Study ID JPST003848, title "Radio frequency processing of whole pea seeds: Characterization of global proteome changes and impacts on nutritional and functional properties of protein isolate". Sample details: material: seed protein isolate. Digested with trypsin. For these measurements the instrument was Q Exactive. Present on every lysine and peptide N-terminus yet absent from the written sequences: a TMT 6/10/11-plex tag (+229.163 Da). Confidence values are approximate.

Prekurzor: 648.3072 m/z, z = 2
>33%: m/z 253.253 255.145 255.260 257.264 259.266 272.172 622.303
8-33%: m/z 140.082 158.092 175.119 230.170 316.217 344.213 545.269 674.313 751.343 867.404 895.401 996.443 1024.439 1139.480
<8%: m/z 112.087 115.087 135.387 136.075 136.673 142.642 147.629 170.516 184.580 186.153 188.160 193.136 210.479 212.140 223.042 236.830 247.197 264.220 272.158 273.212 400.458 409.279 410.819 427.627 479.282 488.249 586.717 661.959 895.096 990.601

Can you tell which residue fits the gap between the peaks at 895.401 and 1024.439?
It works out to 129.038, which fits glutamate (E) (residue mass 129.043).

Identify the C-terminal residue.
That is arginine (R).

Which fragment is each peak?
112.087 -> imm. R-NH3, 136.075 -> imm. Y, 158.092 -> y1-NH3, 175.119 -> y1, 230.170 -> intact tag, 255.145 -> y2-NH3, 272.172 -> y2, 316.217 -> a1, 344.213 -> b1, 479.282 -> a2, 488.249 -> y4, 545.269 -> y5, 622.303 -> b3, 674.313 -> y6, 751.343 -> b4, 867.404 -> a6, 895.401 -> b6, 996.443 -> a7, 1024.439 -> b7

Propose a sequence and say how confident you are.
NYDEGSEPR
Estimated probability: 99%
Alternative assignments: -

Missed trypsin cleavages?
No, none.

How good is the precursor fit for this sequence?
We calculate m/z 648.3069, so the error is +0.5 ppm.

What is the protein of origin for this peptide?
Convicilin (CVCB, P13919, Pisum sativum), residues 30 to 38 (shared; other genes: 2).

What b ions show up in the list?
b1, b3, b4, b6 and b7.